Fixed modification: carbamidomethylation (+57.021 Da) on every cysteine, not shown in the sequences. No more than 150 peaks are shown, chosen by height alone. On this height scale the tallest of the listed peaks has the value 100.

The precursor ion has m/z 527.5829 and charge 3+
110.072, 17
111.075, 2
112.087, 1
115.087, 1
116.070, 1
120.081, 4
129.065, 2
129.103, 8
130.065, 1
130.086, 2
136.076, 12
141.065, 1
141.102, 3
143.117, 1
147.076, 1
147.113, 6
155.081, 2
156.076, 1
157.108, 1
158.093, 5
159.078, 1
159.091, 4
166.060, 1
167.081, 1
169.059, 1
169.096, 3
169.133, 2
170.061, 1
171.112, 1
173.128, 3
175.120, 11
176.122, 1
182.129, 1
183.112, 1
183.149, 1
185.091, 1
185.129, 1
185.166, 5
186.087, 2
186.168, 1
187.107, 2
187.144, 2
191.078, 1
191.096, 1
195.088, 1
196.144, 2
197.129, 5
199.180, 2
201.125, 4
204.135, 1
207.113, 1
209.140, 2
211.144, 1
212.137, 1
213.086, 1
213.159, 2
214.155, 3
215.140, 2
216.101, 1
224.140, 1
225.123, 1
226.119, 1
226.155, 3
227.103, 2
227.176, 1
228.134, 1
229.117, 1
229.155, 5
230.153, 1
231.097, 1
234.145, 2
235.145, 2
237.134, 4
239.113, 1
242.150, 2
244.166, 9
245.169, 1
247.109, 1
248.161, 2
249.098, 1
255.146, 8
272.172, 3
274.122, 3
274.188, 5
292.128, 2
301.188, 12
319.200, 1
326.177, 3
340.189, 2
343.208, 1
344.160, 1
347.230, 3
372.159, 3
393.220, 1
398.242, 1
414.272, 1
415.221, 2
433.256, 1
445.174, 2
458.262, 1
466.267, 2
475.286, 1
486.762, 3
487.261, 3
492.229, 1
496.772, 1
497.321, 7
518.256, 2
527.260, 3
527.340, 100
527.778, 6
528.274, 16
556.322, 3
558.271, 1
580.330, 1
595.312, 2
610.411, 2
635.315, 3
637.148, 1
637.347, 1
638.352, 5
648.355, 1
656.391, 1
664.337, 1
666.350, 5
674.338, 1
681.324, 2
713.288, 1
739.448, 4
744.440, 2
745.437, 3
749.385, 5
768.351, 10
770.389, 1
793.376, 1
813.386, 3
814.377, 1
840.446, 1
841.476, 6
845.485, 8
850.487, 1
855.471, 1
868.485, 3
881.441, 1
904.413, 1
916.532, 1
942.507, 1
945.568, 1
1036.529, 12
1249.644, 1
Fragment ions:
110.072 imm H
136.076 imm Y
129.103 y1-H2O
147.113 y1
749.385 y6-H2O
158.093 a2
638.352 y5
120.081 imm F
372.159 b7^2
347.230 y3
234.145 y2
130.086 y1-NH3
186.087 b2
111.075 imm H iso1
458.262 y4-NH3
475.286 y4
169.059 b2-NH3
Candidate sequences: {"NAFHESGAEYQLSK": "90%"}
PTMs: none
Molecular formula: C69H101N19O24
Bonds covered: 7 of 13
Protein match: Glutamine synthetase 2 (glnA2, A0ABY3Z964)
Taxon: Streptomyces rimosus
Precursor neutral mass: 1579.727 Da
Order taken from the database: N1-A2, F3-G7, A8-E9

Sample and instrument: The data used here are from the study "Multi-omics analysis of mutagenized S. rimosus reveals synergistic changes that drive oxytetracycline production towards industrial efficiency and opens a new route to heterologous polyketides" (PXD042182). Sample: Streptomyces rimosus subsp. rimosus. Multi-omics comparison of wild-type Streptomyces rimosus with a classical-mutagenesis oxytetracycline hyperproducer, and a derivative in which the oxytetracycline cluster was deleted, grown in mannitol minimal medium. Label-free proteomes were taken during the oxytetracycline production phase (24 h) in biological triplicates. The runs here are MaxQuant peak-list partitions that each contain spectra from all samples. Glass-bead lysis in ammonium bicarbonate, trifluoroethanol, DTT/iodoacetamide, trypsin digestion, SepPak cleanup; nanoLC C18 67 min gradient on Q Exactive Plus, data-dependent top 10 HCD; MaxQuant label-free quantification. The sample: material: cells. Protein cleavage by trypsin. Fragment peaks have been charge-reduced to 1+ wherever their charge could be determined.